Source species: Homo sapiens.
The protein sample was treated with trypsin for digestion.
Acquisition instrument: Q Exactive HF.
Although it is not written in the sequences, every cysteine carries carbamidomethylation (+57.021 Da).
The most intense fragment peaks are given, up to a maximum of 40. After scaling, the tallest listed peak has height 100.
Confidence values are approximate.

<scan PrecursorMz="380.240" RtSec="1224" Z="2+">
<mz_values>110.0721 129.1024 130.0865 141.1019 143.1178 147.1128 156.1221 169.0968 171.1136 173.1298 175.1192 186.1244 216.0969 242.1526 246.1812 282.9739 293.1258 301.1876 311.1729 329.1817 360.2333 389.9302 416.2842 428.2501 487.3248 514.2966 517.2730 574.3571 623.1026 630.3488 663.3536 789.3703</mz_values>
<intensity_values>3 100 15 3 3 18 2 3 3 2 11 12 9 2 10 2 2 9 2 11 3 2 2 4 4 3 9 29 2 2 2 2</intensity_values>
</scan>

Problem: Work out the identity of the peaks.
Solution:
| m/z | ion |
|---|---|
| 147.1128 | y1 +K |
| 246.1812 | y2 +V |
| 416.2842 | y4 +GL |
| 487.3248 | y5 +A |
| 574.3571 | y6 +S |
| 186.1244 | b2 +GK |
| 514.2966 | b6 |
| 129.1024 | y1-H2O |
| 130.0865 | y1-NH3 |
| 169.0968 | b2-NH3 |
| 216.0969 | internal SAG |
| 329.1817 | internal SAGL |

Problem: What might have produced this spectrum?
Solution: GKSAGLVK
ID confidence: 99%
Next best: -